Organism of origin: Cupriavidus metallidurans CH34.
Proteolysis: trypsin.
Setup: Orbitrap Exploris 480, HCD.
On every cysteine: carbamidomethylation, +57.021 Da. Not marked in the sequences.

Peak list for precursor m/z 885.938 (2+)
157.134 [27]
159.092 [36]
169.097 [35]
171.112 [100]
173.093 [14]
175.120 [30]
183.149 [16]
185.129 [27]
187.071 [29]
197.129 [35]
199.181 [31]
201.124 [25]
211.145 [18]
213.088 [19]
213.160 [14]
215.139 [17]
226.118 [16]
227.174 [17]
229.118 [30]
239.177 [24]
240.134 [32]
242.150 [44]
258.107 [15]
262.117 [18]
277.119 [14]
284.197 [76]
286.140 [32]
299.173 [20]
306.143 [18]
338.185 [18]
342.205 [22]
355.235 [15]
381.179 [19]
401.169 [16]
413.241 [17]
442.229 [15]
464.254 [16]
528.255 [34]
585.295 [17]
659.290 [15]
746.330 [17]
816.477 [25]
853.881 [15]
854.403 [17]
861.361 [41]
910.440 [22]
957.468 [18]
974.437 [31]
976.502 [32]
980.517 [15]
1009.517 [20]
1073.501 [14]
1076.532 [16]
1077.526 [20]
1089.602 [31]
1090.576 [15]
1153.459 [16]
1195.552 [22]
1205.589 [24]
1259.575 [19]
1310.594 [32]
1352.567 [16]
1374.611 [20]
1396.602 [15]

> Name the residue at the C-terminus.
K, lysine.

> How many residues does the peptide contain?
16 amino acid residues.

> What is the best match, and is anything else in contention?
VALLDGEVIDSMFM(ox)SK (firm, 99%)

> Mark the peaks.
b2	171.112
b3	284.197
y7	861.361
y4	528.255
y12-CH4SO	1310.594
int LDG	286.140
y8	974.437
y8-CH4SO	910.440
int LLD	342.205
y12	1374.611
y3	381.179
y11	1259.575
y6	746.330
int ALLD	413.241
int DGEV	401.169
y4-CH4SO	464.254
y5	659.290
y9	1073.501